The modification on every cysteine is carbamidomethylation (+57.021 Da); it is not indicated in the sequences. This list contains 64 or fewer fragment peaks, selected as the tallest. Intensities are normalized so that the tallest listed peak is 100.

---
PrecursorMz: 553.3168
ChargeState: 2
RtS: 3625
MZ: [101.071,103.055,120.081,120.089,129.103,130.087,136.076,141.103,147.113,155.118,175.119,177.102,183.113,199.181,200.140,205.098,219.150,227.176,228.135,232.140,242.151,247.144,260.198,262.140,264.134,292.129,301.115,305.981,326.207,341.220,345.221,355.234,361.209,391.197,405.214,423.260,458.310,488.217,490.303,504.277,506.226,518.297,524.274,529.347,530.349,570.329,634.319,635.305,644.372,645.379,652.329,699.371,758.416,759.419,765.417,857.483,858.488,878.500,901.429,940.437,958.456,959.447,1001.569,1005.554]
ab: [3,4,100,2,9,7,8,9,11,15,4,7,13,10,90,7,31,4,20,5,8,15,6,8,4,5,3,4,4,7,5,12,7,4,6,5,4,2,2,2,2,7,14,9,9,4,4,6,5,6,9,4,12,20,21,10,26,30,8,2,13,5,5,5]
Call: NIIIQYVDK (confident)
Monoisotopic mass: 1104.6179 Da; Mass error: +1.0 ppm; Matched intensity: 40%; Bond coverage: 7 of 8; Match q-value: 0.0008
Fragment annotation:
101.07 → imm. Q
129.10 → y1-H2O
130.09 → y1-NH3
136.08 → imm. Y
147.11 → y1
200.14 → a2
228.14 → b2
262.14 → y2
341.22 → b3
355.23 → internal-IIQ
361.21 → y3
391.20 → internal-QYV
405.21 → internal-IQY
506.23 → internal-QYVD
518.30 → internal-IIQY
524.27 → y4
634.32 → y5-H2O
635.31 → y5-NH3
652.33 → y5
765.42 → y6
878.50 → y7

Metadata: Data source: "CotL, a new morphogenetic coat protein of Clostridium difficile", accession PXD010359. The biological source of the sample is Clostridioides difficile 630. Sample details: strain: 630; material: spores; extract: total spore proteins, urea 8 M. The digest was prepared with trypsin. Note that the data were acquired on Q Exactive HF with HCD fragmentation.